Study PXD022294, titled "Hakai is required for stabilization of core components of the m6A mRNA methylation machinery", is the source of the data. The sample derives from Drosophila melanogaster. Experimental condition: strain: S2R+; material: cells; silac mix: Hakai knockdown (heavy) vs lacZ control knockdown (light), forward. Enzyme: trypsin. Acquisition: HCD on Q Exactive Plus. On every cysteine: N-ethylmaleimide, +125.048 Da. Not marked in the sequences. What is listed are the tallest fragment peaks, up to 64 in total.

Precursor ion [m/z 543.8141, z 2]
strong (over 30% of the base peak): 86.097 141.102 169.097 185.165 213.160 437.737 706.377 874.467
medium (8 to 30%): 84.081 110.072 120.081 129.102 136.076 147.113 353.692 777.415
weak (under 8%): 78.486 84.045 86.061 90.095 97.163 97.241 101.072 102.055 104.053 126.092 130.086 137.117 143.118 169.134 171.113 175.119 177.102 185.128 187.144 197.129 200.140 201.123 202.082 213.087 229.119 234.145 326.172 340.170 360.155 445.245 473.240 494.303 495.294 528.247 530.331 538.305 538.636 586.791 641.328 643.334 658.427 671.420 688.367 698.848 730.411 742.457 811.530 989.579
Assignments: 84.081: K-NH3 immonium, 86.097: L/I immonium, 120.081: F immonium, 129.102: y(1)-H2O, 130.086: y(1)-NH3, 141.102: PA-CO internal, 147.113: y(1), 169.097: PA internal, 185.165: a(2), 201.123: IS internal, 213.087: PD internal, 213.160: b(2), 234.145: y(2), 353.692: y(6) 2+, 360.155: PDF internal, 437.737: y(8) 2+, 473.240: PDFI internal, 494.303: y(4), 528.247: PAPDF internal, 641.328: PAPDFI internal, 688.367: y(6)-H2O, 706.377: y(6), 777.415: y(7), 874.467: y(8)
Leading candidate: VLPAPDFISK (99%)
Mods: none | Theoretical neutral mass: 1085.6121 Da | Precursor mass error: +1.4 ppm | Cleavages seen: 6 of 9 | Protein: Actin-histidine N-methyltransferase (Setd3, Q9W3U1) | Location: 420-429 | Taxon: Drosophila melanogaster | Order not shown by the fragments: V1-L2, P5-D6, F7-I8